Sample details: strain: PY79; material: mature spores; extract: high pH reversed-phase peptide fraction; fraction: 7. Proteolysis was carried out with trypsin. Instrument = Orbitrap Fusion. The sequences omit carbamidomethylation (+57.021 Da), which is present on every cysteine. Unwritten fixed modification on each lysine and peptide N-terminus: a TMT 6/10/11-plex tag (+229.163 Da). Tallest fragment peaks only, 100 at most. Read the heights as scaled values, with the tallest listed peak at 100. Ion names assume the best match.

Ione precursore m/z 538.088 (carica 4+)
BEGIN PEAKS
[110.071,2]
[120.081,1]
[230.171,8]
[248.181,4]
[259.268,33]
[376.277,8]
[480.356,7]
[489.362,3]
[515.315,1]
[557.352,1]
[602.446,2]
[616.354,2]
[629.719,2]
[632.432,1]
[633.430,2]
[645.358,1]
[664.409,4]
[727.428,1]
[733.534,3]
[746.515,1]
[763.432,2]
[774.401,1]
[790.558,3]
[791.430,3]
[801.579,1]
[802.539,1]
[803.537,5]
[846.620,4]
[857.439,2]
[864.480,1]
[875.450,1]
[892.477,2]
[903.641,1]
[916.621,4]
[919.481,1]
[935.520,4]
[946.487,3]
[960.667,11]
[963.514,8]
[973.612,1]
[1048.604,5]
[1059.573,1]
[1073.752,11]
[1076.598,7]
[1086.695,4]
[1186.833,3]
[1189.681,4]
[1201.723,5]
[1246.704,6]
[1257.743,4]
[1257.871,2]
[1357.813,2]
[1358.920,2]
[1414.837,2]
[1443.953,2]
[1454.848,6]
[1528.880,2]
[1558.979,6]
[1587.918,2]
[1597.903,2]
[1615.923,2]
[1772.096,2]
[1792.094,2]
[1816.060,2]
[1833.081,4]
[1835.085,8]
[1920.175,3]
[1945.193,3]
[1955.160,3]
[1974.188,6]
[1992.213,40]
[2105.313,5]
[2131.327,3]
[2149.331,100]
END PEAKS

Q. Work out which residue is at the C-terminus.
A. Lysine, written K.

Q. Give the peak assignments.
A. imm F (120.08), whole tag (230.17), y1 (376.28), b2 (515.32), b3-17 (645.36), y2 (733.53), a4 (763.43), b4-17 (774.40), y3 (790.56), b4 (791.43), a5 (864.48), b5-17 (875.45), b5 (892.48), y4 (903.64), a6 (935.52), b6-17 (946.49), y5 (960.67), b6 (963.51), a7 (1048.60), b7-17 (1059.57), y6 (1073.75), b7 (1076.60), y7 (1186.83), b8 (1189.68), b9 (1246.70), y8 (1257.87), y9 (1358.92), p (2149.33)

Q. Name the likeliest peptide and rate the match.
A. ERFETAILGLGKK
ID confidence: 98%